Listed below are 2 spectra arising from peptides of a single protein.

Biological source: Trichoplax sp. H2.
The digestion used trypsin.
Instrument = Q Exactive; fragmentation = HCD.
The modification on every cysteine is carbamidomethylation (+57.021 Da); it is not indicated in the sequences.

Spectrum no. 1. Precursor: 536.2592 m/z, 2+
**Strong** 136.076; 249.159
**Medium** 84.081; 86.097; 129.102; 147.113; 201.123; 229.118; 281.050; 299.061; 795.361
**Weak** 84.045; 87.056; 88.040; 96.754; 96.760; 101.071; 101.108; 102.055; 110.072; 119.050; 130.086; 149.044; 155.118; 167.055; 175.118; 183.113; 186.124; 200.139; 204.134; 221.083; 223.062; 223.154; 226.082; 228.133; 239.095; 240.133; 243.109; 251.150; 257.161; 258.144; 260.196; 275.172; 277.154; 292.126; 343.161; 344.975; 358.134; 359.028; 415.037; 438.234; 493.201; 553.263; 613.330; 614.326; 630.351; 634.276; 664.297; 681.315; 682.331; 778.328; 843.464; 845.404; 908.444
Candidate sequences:
- YLNQDYQK | 0.99
What each peak is: 84.05 = Imm-Q-NH3; 84.08 = Imm-K-NH3; 86.10 = Imm-L/I; 87.06 = Imm-N; 88.04 = Imm-D; 101.07 = Imm-Q; 101.11 = Imm-K; 129.10 = y1-H2O; 130.09 = y1-NH3; 136.08 = Imm-Y; 147.11 = y1; 200.14 = internal LN-CO; 228.13 = internal LN; 243.11 = internal NQ; 249.16 = a2; 257.16 = y2-H2O; 258.14 = y2-NH3; 275.17 = y2; 277.15 = b2; 292.13 = internal YQ; 358.13 = internal NQD; 438.23 = y3; 553.26 = y4; 634.28 = b5; 664.30 = y5-NH3; 681.32 = y5; 778.33 = y6-NH3; 795.36 = y6; 908.44 = y7

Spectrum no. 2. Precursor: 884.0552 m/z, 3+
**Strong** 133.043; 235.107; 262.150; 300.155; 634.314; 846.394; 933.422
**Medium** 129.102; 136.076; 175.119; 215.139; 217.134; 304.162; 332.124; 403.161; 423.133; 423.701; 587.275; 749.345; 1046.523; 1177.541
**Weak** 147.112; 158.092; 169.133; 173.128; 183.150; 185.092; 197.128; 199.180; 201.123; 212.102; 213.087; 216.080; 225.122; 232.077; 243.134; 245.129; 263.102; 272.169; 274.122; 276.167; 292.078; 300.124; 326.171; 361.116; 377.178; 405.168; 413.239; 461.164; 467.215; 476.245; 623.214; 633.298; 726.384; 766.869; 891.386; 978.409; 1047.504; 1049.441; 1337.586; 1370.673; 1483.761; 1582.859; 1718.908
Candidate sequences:
- DFCAEFSTLEICMLSPDSAVDSR | 0.99
What each peak is: 133.04 = Imm-C(cam); 158.09 = y1-NH3; 173.13 = internal LS-CO; 175.12 = y1; 185.09 = internal SP; 197.13 = internal TL-H2O; 201.12 = internal LS; 213.09 = internal PD; 215.14 = internal TL; 225.12 = internal LE-H2O; 232.08 = internal CA; 235.11 = a2; 243.13 = internal LE; 262.15 = y2; 263.10 = b2; 274.12 = internal IC; 292.08 = internal CM; 361.12 = internal CAE; 377.18 = y3; 403.16 = internal EIC; 423.13 = b3; 423.70 = y8++; 467.22 = y9++; 476.25 = y4; 623.21 = b5; 634.31 = y6; 749.35 = y7; 846.39 = y8; 933.42 = y9; 1177.54 = y11; 1337.59 = y12

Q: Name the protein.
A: Calpain-3 (TRIADDRAFT_63582, B3RJS5, Trichoplax adhaerens).

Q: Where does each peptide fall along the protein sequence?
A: YLNQDYQK (11-18), DFCAEFSTLEICMLSPDSAVDSR (311-333).

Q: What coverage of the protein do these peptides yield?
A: They cover 31 of 692 residues (4%).